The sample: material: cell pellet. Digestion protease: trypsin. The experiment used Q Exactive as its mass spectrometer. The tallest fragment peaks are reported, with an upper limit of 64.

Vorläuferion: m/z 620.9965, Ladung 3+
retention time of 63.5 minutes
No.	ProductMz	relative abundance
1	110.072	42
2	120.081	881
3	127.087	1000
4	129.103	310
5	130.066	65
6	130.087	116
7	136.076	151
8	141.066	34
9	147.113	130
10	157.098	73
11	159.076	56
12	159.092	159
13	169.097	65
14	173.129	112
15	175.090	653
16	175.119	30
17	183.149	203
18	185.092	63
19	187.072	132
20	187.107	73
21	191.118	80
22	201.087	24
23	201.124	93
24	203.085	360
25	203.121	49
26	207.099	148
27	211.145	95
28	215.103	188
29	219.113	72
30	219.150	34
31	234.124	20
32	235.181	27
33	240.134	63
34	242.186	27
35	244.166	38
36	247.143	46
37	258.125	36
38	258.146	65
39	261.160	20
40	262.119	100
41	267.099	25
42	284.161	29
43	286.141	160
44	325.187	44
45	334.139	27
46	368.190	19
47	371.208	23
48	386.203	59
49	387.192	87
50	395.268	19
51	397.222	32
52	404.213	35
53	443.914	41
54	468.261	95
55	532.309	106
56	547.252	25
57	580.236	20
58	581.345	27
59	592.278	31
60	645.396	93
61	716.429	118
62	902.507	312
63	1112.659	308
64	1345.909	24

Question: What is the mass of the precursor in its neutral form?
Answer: 1859.968 Da, obtained as 3 × (m/z − 1.00728).

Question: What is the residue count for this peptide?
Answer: Its length is 16 residues.

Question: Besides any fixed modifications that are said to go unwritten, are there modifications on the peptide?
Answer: Negative.

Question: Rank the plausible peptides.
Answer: AMVDAFNPIWALKQEK (confidence 0.99)

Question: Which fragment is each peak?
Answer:
| m/z | ion |
|---|---|
| 120.081 | immonium F |
| 129.103 | y1-18 |
| 130.066 | y2-17^2 |
| 130.087 | y1-17 |
| 147.113 | y1 |
| 159.076 | int DA-28 |
| 159.092 | immonium W |
| 175.090 | a2 |
| 183.149 | int PI-28 |
| 187.072 | int DA |
| 187.107 | int VD-28 |
| 191.118 | int AF-28 |
| 203.085 | b2 |
| 211.145 | int PI |
| 215.103 | int VD |
| 219.113 | int AF |
| 234.124 | int FN-28 |
| 242.186 | int LK |
| 258.125 | int WA |
| 258.146 | y2-18 |
| 262.119 | int FN |
| 286.141 | int VDA |
| 325.187 | int NPI |
| 334.139 | int DAF |
| 371.208 | int IWA |
| 386.203 | y3-18 |
| 387.192 | y3-17 |
| 397.222 | int PIW |
| 404.213 | y3 |
| 468.261 | int PIWA |
| 532.309 | y4 |
| 581.345 | int PIWAL |
| 645.396 | y5 |
| 716.429 | y6 |
| 902.507 | y7 |
| 1112.659 | y9 |

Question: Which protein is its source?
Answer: Glutamate dehydrogenase (HMPREF9195_02299, A0AA87NKC4, Treponema medium), residues 380 to 395.

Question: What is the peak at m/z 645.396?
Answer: What appears at m/z 645.396 is y5, namely the last 5 residues (LKQEK), charge 1+.

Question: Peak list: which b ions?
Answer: b2.

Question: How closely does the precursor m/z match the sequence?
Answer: Calculation gives m/z 620.9941, hence an error of +3.9 ppm.